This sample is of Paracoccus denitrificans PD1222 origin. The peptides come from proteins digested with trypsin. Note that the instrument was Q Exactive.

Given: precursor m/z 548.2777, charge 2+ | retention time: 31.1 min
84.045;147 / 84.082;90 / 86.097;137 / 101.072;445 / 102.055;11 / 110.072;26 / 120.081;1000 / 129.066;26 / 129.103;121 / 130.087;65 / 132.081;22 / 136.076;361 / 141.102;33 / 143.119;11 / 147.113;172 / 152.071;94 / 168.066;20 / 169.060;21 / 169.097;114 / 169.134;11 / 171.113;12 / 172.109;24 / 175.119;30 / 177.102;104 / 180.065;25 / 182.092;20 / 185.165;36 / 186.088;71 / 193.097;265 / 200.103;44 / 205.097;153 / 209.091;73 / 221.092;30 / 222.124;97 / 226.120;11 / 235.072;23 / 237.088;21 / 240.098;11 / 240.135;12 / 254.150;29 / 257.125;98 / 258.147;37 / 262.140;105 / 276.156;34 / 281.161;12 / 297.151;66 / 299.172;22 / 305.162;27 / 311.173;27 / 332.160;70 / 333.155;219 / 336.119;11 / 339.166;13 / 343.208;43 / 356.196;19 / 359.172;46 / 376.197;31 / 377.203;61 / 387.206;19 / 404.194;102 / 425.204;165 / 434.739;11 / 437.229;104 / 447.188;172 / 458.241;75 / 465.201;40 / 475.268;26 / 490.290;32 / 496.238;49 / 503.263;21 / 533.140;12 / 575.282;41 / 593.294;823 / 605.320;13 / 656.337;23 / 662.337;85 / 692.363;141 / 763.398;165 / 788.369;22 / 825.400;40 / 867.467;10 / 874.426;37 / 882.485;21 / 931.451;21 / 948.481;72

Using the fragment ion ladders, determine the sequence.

Given a precursor m/z of 548.2777 and a charge of 2+, the neutral mass equals 1094.541 Da.

y fragments, read from the C-terminus, starting with one water and one proton (19.018):
y1 147.113: +128.095 = K
y2 262.140: +115.027 = D
y3 425.204: +163.064 = Y
y4 496.238: +71.034 = A
y5 593.294: +97.056 = P
y6 692.363: +99.069 = V
y7 763.398: +71.035 = A
y9 948.481: +185.083 = perhaps A + N, or G + Q (order unknown)
Interval from the last y ion to the full peptide (MH+): 147.07 = F

We read the b series from the N-terminus, starting from a proton (1.007):
b2 205.097: +204.090 = perhaps F + G (order unknown)
b3 333.155: +128.058 = Q
b4 404.194: +71.039 = A
b5 503.263: +99.069 = V

b 205.097 plus y 948.481 differs from the neutral mass plus two protons by 57.02 = G

The matched sequence, FGQAVPAYDK, has a theoretical mass of 1094.540 Da.

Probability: 99%
Annotation:
  147.11 y1
  262.14 y2
  425.20 y3
  496.24 y4
  593.29 y5
  297.15 y5++
  692.36 y6
  763.40 y7
  948.48 y9
  205.10 b2
  333.16 b3
  404.19 b4
  503.26 b5
  129.10 y1-H2O
  130.09 y1-NH3
  575.28 y5-H2O
  874.43 y8-NH3
  437.23 y8-H2O++
  931.45 y9-NH3
  177.10 a2
  305.16 a3
  376.20 a4
  475.27 a5
  141.10 int PA-CO
  143.12 int AV-CO
  169.10 int PA
  171.11 int AV
  172.11 int QA-CO
  186.09 int GQ
  200.10 int QA
  257.13 int GQA
  299.17 int QAV
  332.16 int PAY
  356.20 int GQAV
  447.19 int PAYD
  84.05 imm Q-NH3
  84.08 imm K-NH3
  101.07 imm Q
  120.08 imm F
  136.08 imm Y